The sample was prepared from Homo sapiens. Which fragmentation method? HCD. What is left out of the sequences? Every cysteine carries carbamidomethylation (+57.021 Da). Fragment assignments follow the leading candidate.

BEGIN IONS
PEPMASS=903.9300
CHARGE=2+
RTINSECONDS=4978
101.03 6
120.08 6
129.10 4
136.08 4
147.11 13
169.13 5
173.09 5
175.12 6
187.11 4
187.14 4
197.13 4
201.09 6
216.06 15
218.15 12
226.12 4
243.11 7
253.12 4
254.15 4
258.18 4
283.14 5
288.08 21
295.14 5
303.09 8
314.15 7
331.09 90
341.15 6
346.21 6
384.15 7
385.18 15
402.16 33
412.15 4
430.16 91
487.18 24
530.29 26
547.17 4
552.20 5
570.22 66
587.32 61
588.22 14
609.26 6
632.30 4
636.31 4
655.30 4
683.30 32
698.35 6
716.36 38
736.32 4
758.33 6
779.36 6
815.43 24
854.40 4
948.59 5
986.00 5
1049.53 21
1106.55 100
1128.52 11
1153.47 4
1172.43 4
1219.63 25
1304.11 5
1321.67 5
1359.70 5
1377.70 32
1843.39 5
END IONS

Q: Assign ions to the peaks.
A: y11 = 1106.55 | b4 = 430.16 | b3 = 331.09 | b6-H2O = 570.22 | y6 = 587.32 | y7 = 716.36 | a4 = 402.16 | b7-H2O = 683.30 | y14 = 1377.70 | y5 = 530.29 | y12 = 1219.63 | y8 = 815.43 | b5 = 487.18 | y10 = 1049.53 | b2 = 216.06 | b6 = 588.22 | y1 = 147.11 | y2 = 218.15 | a3 = 303.09 | b1 = 101.03 | immonium F = 120.08 | b8 = 758.33 | y3 = 346.21 | y7-H2O = 698.35 | y14-H2O = 1359.70 | b4-H2O = 412.15 | int. SV = 187.11 | y1-H2O = 129.10

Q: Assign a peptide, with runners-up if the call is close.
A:
1. [+43.0058]-GDDVGTLGFSVEGPSQAK, 0.99

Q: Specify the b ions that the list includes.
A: b1, b2, b3, b4, b5, b6 and b8.

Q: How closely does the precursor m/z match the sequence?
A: Error in ppm: +1.3 (calculated m/z 903.9289).

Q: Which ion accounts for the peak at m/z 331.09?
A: The ion b3 gives the peak at m/z 331.09; it corresponds to the first 3 residues (GDD), charge 1+.

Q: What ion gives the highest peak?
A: Ion: y11. m/z: 1106.55. Corresponds to the last 11 residues (GFSVEGPSQAK), charge 1+.